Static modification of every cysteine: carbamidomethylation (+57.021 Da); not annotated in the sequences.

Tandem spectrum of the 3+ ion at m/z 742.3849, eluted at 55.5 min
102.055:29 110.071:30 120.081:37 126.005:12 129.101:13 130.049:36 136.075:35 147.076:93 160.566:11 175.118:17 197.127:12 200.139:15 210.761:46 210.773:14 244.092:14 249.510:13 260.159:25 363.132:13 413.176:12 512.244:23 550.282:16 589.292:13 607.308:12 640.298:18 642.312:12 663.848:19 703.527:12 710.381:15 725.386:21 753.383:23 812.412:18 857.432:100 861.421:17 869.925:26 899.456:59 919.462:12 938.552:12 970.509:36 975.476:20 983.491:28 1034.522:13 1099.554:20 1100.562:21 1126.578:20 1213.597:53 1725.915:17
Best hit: VRELETEIENISSTHVQLQ (99%)
PTMs: none; Elemental formula: C94H157N27O35; Calculated monoisotopic mass: 2224.1335 Da; Precursor mass error: -0.3 ppm; Explained intensity: 68%; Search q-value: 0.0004; Measured neutral mass: 2224.133 Da; Peptide ends: one end was not made by the enzyme
Ions assigned: 102.055 (imm(E)), 110.071 (imm(H)), 120.081 (b_2-NH3²⁺), 130.049 (y_1-NH3), 147.076 (y_1), 244.092 (internal EN), 260.159 (y_2), 413.176 (internal SSTH), 550.282 (b_9²⁺), 607.308 (b_10²⁺), 663.848 (b_11²⁺), 710.381 (b_6-H2O), 725.386 (y_6), 812.412 (y_7), 857.432 (b_7), 861.421 (b_15-NH3²⁺), 869.925 (b_15²⁺), 899.456 (y_8), 919.462 (b_16²⁺), 970.509 (b_8), 983.491 (b_17²⁺), 1099.554 (b_9), 1100.562 (b_9 isotope), 1126.578 (y_10), 1213.597 (b_10)

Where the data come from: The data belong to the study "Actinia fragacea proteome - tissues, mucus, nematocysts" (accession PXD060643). The material is from Actinia fragacea. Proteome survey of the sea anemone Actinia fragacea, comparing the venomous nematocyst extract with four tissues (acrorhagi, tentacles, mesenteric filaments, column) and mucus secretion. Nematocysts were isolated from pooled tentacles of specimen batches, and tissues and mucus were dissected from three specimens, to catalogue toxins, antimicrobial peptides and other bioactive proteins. Conditions of this sample: extract: SDT buffer protein extract, trypsin digest. Digestion protease: trypsin. The instrument used was Q Exactive HF.